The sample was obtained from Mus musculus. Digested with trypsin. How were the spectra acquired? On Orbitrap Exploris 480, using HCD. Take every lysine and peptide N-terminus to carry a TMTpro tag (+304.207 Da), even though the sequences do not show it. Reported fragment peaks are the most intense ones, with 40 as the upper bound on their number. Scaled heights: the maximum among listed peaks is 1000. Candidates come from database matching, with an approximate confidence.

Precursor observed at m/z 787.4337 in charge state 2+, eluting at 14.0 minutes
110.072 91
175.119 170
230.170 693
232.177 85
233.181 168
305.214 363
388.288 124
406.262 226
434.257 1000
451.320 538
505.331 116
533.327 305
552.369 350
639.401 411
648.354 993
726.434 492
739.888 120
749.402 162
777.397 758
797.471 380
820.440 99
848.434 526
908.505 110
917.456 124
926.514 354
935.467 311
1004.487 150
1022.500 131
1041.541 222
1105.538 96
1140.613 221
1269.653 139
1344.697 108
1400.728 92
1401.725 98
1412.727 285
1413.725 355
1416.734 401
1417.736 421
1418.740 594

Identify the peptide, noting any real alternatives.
{"EVDEASSTK": "99%"}

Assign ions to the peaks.
305.214 cleaved tag, 406.262 a1, 434.257 b1, 451.320 y1, 505.331 a2, 533.327 b2, 552.369 y2, 639.401 y3, 648.354 b3, 726.434 y4, 749.402 a4, 777.397 b4, 797.471 y5, 820.440 a5, 848.434 b5, 908.505 y6-H2O, 917.456 b6-H2O, 926.514 y6, 935.467 b6, 1004.487 b7-H2O, 1022.500 b7, 1041.541 y7, 1105.538 b8-H2O, 1140.613 y8